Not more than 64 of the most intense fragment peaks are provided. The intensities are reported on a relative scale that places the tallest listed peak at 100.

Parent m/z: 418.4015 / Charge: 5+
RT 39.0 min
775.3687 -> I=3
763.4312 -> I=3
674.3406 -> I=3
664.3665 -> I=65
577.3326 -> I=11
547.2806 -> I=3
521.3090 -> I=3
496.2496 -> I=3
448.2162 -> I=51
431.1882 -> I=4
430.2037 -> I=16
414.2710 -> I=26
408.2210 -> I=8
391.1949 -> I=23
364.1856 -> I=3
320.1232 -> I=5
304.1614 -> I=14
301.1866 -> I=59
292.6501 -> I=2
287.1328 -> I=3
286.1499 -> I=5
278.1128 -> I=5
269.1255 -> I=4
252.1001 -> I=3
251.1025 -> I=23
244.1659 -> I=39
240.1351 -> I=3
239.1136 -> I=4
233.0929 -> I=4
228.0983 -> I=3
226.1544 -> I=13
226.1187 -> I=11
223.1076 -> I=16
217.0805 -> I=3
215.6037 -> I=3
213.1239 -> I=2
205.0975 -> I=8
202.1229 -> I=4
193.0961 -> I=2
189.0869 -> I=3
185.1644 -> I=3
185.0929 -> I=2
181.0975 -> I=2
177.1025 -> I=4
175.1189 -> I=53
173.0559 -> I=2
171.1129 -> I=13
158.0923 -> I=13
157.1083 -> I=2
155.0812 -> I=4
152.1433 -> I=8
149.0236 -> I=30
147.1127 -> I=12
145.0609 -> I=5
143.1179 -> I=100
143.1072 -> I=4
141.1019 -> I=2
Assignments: 175.1189 -> y1, 304.1614 -> y2, 391.1949 -> y3, 448.2162 -> y4, 205.0975 -> b2, 320.1232 -> b3, 157.1083 -> y1-H2O, 158.0923 -> y1-NH3, 286.1499 -> y2-H2O, 287.1328 -> y2-NH3, 430.2037 -> y4-H2O, 431.1882 -> y4-NH3, 215.6037 -> y4-H2O++, 177.1025 -> a2, 496.2496 -> internal-KETH
What it could be:
- FGDYNKETHKSGYLGSER (very likely)
Calculated mass: 2086.9708 Da | Mass error: +0.1 ppm | Intensity explained: 29% | Bonds covered: 6 of 17 | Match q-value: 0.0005 | From protein: Ezrin (EZR, F7BPT4) | Residues: 212-229 | Protein's organism: Equus caballus | Neutral mass: 2086.971 Da | Order not fixed by the main ion series: F1-G2, Y4-L14

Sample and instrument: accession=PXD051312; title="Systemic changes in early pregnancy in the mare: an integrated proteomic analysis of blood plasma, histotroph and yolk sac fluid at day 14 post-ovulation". Species: Equus caballus. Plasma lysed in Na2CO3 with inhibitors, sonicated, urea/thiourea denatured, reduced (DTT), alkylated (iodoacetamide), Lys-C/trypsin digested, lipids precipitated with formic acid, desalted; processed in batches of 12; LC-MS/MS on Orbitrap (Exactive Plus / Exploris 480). Peptides were produced with trypsin as the protease. The fragments were produced by HCD.